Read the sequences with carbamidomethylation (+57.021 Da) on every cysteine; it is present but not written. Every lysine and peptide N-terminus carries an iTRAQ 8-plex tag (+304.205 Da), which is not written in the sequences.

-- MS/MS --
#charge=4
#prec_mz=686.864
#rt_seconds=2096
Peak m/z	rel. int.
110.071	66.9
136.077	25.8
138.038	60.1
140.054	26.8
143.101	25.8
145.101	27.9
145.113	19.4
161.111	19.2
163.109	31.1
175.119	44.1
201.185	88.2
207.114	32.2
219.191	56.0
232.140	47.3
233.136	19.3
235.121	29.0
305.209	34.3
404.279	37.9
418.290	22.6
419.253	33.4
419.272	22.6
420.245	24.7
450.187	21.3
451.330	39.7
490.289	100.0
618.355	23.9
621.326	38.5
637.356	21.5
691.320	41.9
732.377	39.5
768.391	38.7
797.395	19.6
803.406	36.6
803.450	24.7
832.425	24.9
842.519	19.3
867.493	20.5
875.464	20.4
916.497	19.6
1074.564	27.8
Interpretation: NAMFVPHYTLNAHTIVVALN(+0.98)GR as its M+1 isotope 45%; NAMFVPHYTLN(+0.98)AHTIVVALN(+0.98)GR 25%; something unlisted 30%
Explained peaks (top candidate): 490.289 = b2, 110.071 = immonium H, 232.140 = y2, 175.119 = y1, 768.391 = b4, 621.326 = b3, 305.209 = whole tag, 419.253 = b1, 136.077 = immonium Y, 832.425 = b12++, 842.519 = y8

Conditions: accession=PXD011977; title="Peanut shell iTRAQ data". The sample was obtained from Arachis hypogaea. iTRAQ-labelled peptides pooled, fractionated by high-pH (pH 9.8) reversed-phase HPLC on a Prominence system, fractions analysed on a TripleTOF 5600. Sample conditions: run type: fraction series; material: shell; extract: high-pH reversed-phase peptide fraction; itraq channels: mixed treatment conditions. Proteolysis: trypsin. Run on TripleTOF 5600.